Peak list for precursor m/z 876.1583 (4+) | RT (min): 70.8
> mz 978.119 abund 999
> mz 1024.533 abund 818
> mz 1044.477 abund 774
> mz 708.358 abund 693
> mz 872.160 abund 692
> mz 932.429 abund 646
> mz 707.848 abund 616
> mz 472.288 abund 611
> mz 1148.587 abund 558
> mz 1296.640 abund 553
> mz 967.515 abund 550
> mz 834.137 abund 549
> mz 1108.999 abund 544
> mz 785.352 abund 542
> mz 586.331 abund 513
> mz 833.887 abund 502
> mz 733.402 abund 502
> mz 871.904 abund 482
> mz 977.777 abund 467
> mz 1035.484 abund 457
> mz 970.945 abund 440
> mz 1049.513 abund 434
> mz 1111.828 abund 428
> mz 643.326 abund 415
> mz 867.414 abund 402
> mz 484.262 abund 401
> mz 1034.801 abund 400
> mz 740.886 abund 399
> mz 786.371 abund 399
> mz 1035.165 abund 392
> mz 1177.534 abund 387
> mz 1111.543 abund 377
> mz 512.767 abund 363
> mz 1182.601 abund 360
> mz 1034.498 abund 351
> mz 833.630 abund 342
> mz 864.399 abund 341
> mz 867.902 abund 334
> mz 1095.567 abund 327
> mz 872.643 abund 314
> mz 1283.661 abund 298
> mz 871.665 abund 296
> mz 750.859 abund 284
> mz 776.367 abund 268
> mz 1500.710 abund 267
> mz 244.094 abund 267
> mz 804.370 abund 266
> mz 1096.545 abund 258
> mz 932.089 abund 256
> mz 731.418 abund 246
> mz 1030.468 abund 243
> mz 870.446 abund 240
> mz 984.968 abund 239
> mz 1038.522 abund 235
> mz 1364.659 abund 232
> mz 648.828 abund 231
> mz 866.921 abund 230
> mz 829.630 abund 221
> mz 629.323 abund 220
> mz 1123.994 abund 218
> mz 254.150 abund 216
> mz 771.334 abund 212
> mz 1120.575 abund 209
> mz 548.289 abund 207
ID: GLTEGLHGFHVHEFGD(-18.01)NTAGC(+57.02)TSAGPHFNPLSR (tentative) or GLTEGLHGFHVHEFGDNT(-18.01)AGC(+57.02)TSAGPHFNPLSR (doubtful)
The peaks do not settle the modification site.
Protein: Superoxide dismutase [Cu-Zn] (SOD1, P00441); Residues: 38-70; Taxon: Homo sapiens
Matched peaks (first sequence): 472.288 y4; 586.331 y5; 733.402 y6; 870.446 y7; 967.515 y8; 484.262 y8++; 1024.533 y9; 512.767 y9++; 1095.567 y10; 548.289 y10++; 1182.601 y11; 1283.661 y12; 1500.710 y14; 750.859 y14++; 786.371 y15++; 970.945 y19++; 1044.477 y20++; 1108.999 y21++; 1177.534 y22++; 785.352 y22+++; 932.089 y26+++; 977.777 y27+++; 1034.498 y29+++; 833.630 y31++++; 708.358 b7; 1049.513 b10; 1148.587 b11; 643.326 b12++; 707.848 b13++; 1035.484 y20-H2O++; 254.150 b3-H2O; 871.665 p-H2O++++; 871.904 p-NH3++++; 833.887 y31++++ isotope; 834.137 y31++++ 2nd isotope; 872.160 p-NH3++++ isotope; 932.429 y26+++ isotope; 978.119 y27+++ isotope

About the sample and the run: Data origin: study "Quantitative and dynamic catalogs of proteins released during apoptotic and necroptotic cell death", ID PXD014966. Material from Homo sapiens was analysed. Urea denaturation and sonication, DTT reduction, iodoacetamide alkylation, LysC/trypsin overnight digestion, C18 StageTip cleanup; label-free LC-MS/MS on Orbitrap instruments. Sample conditions: time: 7 h; method: label-free. enzyme=trypsin. Which fragmentation method? HCD.